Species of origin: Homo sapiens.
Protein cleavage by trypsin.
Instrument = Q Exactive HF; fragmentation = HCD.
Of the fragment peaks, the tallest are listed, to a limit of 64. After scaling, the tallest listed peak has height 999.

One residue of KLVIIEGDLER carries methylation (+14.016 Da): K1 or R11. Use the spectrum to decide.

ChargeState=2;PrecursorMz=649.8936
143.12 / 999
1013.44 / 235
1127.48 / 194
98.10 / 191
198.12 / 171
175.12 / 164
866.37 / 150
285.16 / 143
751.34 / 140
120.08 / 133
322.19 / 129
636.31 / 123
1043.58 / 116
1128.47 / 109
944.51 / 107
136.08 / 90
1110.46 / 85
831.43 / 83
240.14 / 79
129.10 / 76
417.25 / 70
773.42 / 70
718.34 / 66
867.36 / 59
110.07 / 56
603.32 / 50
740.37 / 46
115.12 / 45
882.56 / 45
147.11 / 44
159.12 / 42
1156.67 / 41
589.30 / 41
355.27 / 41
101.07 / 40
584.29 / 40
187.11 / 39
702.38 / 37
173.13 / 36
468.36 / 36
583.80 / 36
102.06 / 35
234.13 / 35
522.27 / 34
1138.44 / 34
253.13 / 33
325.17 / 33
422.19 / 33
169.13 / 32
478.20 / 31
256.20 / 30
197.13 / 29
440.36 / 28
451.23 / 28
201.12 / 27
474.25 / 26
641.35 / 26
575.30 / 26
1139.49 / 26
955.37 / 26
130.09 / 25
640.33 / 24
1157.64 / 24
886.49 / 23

K(me)LVIIEGDLER, with K1 as the site. The assignment to K1 agrees with y1 at 175.12, y8 at 944.51 and y9 at 1043.58, while the assignment to R11 does not.

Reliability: good, 90%
Ions assigned:
102.06  immonium E
115.12  a1
175.12  y1
256.20  b2
355.27  b3
417.25  y3
440.36  a4
468.36  b4
589.30  y5
718.34  y6
831.43  y7
944.51  y8
1043.58  y9
1156.67  y10